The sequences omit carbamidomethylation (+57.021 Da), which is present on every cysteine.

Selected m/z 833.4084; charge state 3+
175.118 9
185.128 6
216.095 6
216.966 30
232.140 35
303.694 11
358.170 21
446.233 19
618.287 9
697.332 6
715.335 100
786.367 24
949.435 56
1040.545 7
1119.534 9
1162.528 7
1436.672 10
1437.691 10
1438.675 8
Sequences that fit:
1) IKVDDYQETSISGIYAPGDVN(deam)GR (confidence 0.90)
Modified residues: deamidation on N21
Chemical formula: C108H168N28O40
Calculated mass: 2497.1973 Da
Mass error: +2.4 ppm
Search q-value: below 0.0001
Protein match: Dihydrolipoyl dehydrogenase (lpdA, A0AAX1K1Q3)
Location: 404-426
Neutral mass: 2497.203 Da
Residues whose order the peaks leave open: I1-S12, G18-D19, V20-N21
Interpreted peaks: 715.335 is y7; 949.435 is y9; 232.140 is y2; 786.367 is y8; 358.170 is y7++; 446.233 is y4; 1436.672 is b13; 1119.534 is y11; 175.118 is y1; 618.287 is y6; 1162.528 is b22++; 697.332 is y7-H2O

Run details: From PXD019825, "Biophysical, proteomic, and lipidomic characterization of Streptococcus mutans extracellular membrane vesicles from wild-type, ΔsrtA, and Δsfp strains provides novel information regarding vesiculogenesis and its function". The biological material was derived from Streptococcus mutans serotype C. Sample details: material: cytoplasmic membrane; medium: Terleckyj defined medium; genotype: srtA deletion. Digestion protease: trypsin. Instrument: Q Exactive HF.